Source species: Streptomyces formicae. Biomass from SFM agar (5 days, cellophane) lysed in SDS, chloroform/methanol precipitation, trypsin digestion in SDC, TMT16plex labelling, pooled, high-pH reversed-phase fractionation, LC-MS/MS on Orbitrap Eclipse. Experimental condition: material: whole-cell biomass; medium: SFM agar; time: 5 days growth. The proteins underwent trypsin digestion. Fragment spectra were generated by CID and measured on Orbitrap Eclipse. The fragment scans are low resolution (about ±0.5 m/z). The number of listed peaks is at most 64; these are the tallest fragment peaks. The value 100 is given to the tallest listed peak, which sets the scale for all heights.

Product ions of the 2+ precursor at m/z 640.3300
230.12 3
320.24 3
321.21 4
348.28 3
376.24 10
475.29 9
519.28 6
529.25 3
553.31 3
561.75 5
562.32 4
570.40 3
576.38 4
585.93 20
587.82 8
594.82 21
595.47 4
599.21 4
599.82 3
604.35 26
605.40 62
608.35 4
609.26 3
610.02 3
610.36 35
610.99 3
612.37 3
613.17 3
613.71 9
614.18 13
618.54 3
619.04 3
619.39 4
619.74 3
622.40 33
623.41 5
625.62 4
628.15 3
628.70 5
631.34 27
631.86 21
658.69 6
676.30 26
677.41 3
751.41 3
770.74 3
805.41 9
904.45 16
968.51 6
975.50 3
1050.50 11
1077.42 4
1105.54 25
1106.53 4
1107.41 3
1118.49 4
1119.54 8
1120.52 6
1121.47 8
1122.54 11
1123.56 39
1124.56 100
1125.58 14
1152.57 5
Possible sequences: {"(tmtpro)-AVEFGC(cam)HR": "99%"}
Modifications: a TMTpro tag on the N-terminus and carbamidomethylation on C6
Elemental formula: C49[13C]7H87N15[15N]2O15S
Precursor error: -0.7 ppm
Matched intensity: 25%
Cleavages seen: 6 of 7
From protein: Uncharacterized protein (KY5_5699, A0A291QGR9)
Residues: 64-71
Species: Streptomyces formicae
Order not shown by the fragments: G5-C6
Matched peaks: 348.28 is a1, 376.24 is b1, 475.29 is b2, 529.25 is y4, 576.38 is a3, 604.35 is b3, 631.34 is precursor-H2O 2+, 676.30 is y5, 677.41 is y5 M+1, 751.41 is b4, 805.41 is y6, 904.45 is y7, 968.51 is b6, 1105.54 is b7, 1106.53 is b7 M+1